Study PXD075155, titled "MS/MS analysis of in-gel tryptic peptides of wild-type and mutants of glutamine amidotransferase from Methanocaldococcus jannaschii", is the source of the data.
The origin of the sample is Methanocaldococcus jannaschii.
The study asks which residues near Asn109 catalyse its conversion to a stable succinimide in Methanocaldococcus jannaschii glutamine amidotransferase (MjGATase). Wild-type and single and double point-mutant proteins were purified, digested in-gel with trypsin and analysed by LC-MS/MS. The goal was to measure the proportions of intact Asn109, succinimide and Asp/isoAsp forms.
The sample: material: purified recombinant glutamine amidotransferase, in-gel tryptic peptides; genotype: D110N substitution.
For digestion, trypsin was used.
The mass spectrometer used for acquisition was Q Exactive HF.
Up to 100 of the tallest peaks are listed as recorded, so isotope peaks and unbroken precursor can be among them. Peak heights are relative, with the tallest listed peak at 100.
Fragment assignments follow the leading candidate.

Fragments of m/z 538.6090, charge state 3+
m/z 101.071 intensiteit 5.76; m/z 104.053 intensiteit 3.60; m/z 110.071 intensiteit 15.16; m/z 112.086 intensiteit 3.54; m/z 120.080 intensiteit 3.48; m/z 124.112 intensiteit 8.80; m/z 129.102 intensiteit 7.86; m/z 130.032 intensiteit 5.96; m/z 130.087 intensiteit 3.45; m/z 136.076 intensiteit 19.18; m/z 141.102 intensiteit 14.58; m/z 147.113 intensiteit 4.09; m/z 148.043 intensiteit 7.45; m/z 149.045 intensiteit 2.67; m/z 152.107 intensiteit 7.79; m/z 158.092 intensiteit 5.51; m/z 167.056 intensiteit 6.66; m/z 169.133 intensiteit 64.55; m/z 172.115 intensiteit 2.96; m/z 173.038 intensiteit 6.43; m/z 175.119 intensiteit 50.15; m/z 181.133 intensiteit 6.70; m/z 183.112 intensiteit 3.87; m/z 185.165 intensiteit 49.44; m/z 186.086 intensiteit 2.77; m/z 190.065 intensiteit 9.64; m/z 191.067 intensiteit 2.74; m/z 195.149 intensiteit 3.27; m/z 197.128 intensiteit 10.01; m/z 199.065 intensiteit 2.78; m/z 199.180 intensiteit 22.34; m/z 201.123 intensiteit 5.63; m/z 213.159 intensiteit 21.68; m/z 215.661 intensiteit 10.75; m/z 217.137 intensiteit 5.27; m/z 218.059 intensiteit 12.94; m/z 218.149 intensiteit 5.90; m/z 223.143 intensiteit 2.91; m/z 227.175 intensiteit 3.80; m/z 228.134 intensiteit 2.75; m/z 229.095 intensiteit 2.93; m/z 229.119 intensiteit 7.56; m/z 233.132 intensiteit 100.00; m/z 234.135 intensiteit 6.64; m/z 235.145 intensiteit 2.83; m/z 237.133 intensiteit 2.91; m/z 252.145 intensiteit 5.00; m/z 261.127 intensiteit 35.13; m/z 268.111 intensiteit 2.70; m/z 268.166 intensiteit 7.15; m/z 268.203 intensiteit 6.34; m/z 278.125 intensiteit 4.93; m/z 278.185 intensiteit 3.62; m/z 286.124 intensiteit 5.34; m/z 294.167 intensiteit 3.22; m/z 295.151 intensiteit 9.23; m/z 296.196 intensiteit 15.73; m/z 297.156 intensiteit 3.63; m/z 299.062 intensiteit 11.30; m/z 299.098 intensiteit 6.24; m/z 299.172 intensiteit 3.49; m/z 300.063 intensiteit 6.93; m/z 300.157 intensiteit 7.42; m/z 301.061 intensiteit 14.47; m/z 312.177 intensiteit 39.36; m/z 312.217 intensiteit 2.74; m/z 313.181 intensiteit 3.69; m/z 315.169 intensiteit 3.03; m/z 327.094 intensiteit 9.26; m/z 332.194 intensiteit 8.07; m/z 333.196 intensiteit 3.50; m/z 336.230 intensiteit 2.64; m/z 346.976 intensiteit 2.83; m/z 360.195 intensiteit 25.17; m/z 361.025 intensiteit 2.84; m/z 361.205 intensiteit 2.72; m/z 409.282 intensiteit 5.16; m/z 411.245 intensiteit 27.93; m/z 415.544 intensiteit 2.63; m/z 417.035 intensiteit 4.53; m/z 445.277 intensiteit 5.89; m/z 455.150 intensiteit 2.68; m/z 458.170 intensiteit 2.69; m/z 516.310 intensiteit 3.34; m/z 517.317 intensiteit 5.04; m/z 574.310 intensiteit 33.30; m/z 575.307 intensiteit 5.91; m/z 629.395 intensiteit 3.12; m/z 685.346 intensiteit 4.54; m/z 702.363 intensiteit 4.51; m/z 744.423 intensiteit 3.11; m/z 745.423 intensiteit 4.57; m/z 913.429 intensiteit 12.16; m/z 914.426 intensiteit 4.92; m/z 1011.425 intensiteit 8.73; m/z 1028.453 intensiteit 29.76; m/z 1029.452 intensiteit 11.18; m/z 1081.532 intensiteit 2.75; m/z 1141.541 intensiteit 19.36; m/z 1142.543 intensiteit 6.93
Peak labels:
mz,ion
175.119,y1 +R
312.177,y2 +H
411.245,y3 +V
574.310,y4 +Y
702.363,y5 +Q
913.429,y8 +N(-17.03)GG
1028.453,y9 +D
1141.541,y10 +L
261.127,b2 +M(+15.99)I
360.195,b3 +V
158.092,y1-NH3
294.167,y2-H2O
295.151,y2-NH3
685.346,y5-NH3
1011.425,y9-NH3
197.128,b2-CH4SO
296.196,b3-CH4SO
409.282,b4-CH4SO
233.132,a2
185.165,internal-IV-CO
186.086,internal-GQ
199.180,internal-IL-CO
201.123,internal-LD-CO
213.159,internal-IV
227.175,internal-IL
229.119,internal-LD
237.133,internal-VH
327.094,internal-DN(-17.03)GG
101.071,imm(Q)
104.053,imm(M)
110.071,imm(H)
112.086,imm(R-NH3)
136.076,imm(Y)
234.135,a2 iso1
313.181,y2 iso1
575.307,y4 iso1
914.426,y8 iso1
1029.452,y9 iso1
1142.543,y10 iso1
Top hit: M(+15.99)IVILDN(-17.03)GGQYVHR
Certainty: leaning, 65%
Could also be: M(+15.99)IVILDNGGQ(-17.03)YVHR [doubtful, 5%]